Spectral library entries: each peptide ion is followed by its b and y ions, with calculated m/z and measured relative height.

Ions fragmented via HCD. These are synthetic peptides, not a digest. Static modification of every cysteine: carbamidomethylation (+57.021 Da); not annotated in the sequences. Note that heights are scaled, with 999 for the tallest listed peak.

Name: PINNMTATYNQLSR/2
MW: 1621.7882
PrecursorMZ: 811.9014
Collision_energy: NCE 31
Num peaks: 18
175.119 56 y1
211.144 250 b2
262.151 70 y2
325.187 247 b3
375.235 51 y3
439.230 231 b4
503.294 49 y4
570.270 117 b5
617.337 159 y5
671.318 37 b6
780.400 235 y6
881.448 394 y7
952.485 535 y8
1053.532 999 y9
1184.573 302 y10
1298.616 232 y11
1412.659 413 y12
1525.743 19 y13

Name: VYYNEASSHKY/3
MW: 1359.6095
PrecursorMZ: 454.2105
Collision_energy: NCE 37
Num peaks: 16
182.081 385 y1
224.121 53 y3^2+
263.139 488 b2
310.176 999 y2
426.202 110 b3
447.235 780 y3
468.215 77 y8^2+
534.267 349 y4
540.245 61 b4
549.746 59 y9^2+
621.299 899 y5
669.288 58 b5
692.336 869 y6
821.379 460 y7
935.422 906 y8
1098.485 210 y9

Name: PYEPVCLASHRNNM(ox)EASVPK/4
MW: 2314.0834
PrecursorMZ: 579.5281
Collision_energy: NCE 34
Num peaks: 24
147.113 192 y1
244.166 999 y2
261.123 293 b2
343.234 26 y3
390.166 334 b3
462.558 30 y12^3+
486.237 59 y13^3+
487.219 151 b4
501.303 50 y5
523.932 39 y14^3+
581.288 39 y10^2+
586.287 224 b5
605.603 52 b15^3+
629.282 79 b16^3+
630.346 32 y6
642.649 227 y17^3+
649.817 39 y11^2+
693.333 180 y12^2+
728.852 244 y13^2+
746.318 127 b6
777.381 48 y7
785.394 131 y14^2+
865.409 166 y15^2+
963.470 91 y17^2+

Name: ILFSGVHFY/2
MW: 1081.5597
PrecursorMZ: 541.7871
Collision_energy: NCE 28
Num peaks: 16
182.081 12 y1
227.175 386 b2
329.150 16 y2
374.244 22 b3
428.703 49 y7^2+
451.250 3 b8^2+
461.276 6 b4
466.208 122 y3
485.245 12 y8^2+
565.277 13 y4
622.298 85 y5
709.330 250 y6
754.425 10 b7
856.399 999 y7
901.493 3 b8
969.483 195 y8

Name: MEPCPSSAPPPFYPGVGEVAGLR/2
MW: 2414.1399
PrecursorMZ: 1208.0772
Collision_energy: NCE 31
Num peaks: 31
175.119 22 y1
261.090 30 b2
288.203 11 y2
345.224 17 y3
358.143 16 b3
416.262 24 y4
515.330 32 y5
518.174 28 b4
559.304 12 y11^2+
681.364 23 y13^2+
701.394 42 y7
702.259 11 b6
729.891 236 y14^2+
778.417 620 y15^2+
789.291 19 b7
800.462 9 y8
857.484 15 y9
860.328 141 b8
949.494 62 y19^2+
954.537 299 y10
957.380 13 b9
1078.036 61 y21^2+
1117.600 64 y11
1264.668 18 y12
1361.721 117 y13
1458.774 200 y14
1555.827 999 y15
1626.864 78 y16
1713.896 29 y17
1800.928 13 y18
1897.981 59 y19

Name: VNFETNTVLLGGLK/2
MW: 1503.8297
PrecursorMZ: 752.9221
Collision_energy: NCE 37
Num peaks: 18
147.113 161 y1
214.119 999 b2
260.197 74 y2
317.218 158 y3
361.187 160 b3
374.240 704 y4
487.324 527 y5
490.230 16 b4
591.277 7 b5
600.408 550 y6
699.476 217 y7
800.524 202 y8
806.368 10 b7
914.567 202 y9
1015.615 370 y10
1144.657 176 y11
1291.726 112 y12
1405.769 12 y13

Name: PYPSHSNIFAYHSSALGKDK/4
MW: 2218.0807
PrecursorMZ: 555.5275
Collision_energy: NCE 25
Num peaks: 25
147.113 74 y1
261.123 258 b2
262.140 32 y2
291.637 33 b5^2+
335.153 29 b6^2+
392.175 56 b7^2+
403.224 28 y8^2+
447.256 45 y4
448.717 32 b8^2+
472.223 48 b12^3+
501.233 92 b13^3+
530.244 26 b14^3+
560.340 30 y5
588.804 53 y11^2+
592.301 111 y16^3+
621.311 88 y17^3+
653.323 27 b18^3+
653.662 999 y18^3+
662.338 189 y12^2+
708.017 183 y19^3+
718.880 50 y13^2+
775.902 76 y14^2+
805.441 87 y8
819.418 42 y15^2+
887.947 31 y16^2+